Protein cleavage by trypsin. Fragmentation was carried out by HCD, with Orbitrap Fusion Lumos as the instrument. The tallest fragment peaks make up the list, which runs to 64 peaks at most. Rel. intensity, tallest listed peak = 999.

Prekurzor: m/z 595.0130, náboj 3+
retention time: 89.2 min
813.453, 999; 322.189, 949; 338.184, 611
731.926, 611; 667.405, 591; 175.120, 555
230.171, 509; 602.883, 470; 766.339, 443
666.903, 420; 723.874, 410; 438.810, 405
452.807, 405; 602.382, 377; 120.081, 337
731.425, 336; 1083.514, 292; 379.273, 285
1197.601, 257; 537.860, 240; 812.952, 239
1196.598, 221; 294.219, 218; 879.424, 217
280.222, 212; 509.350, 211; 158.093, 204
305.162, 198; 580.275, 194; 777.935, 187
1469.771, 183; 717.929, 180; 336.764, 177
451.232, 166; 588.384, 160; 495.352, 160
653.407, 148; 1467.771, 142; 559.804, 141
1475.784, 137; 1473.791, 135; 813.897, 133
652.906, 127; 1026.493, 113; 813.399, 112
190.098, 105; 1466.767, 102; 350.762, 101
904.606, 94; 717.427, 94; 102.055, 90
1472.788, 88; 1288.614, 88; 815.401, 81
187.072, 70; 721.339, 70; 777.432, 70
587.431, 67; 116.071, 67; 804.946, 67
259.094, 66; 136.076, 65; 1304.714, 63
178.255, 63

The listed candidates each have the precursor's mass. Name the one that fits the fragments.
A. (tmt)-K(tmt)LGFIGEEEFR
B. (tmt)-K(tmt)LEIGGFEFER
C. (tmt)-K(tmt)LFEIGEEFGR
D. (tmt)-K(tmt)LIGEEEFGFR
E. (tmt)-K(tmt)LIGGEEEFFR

Option A. In terms of matched b and y ions, the counts are 20 for A, 11 for B, 7 for C, 9 for D and 9 for E.

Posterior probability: 99%
Annotation:
322.189	y(2)
667.405	b(8)++ M+1
175.120	y(1)
230.171	whole tag
602.883	b(7)++ M+1
766.339	y(6)
666.903	b(8)++
452.807	b(4)++
602.382	b(7)++
120.081	immonium F
731.425	b(9)++
1083.514	y(9)
379.273	b(3)++
1197.601	y(10) M+1
537.860	b(6)++
1196.598	y(10)
294.219	b(1)++
879.424	y(7)
509.350	b(5)++
158.093	y(1)-NH3
305.162	y(2)-NH3
580.275	y(4)
451.232	y(3)
1026.493	y(8)
350.762	b(2)++
904.606	b(4)
102.055	immonium E
187.072	int(GE)
587.431	b(1)
259.094	int(EE)